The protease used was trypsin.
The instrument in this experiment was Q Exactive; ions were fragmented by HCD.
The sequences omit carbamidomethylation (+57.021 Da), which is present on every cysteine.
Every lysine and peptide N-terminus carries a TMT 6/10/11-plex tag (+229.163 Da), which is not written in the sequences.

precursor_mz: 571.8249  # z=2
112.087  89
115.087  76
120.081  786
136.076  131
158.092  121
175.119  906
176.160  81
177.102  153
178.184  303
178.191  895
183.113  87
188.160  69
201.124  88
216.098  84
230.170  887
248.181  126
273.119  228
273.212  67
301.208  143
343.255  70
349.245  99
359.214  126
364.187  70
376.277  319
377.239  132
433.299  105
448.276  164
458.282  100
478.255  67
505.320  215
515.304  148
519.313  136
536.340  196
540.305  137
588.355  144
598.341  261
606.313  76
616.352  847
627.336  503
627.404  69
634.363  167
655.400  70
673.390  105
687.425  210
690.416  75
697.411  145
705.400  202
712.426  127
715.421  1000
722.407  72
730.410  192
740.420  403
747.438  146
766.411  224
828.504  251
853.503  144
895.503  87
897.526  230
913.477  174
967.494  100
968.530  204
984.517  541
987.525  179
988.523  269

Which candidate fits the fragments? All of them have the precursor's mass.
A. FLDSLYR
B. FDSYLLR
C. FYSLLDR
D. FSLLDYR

FYSLLDR, labeled C.

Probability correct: 95%
Peak assignments:
112.09,Imm-R-NH3
120.08,Imm-F
136.08,Imm-Y
158.09,y1-NH3
175.12,y1
230.17,tag ion
273.12,y2-NH3
349.25,a1
364.19,internal YSL
377.24,b1
540.31,b2
627.34,b3
712.43,a4
722.41,b4-H2O
740.42,b4
766.41,y6
853.50,b5
968.53,b6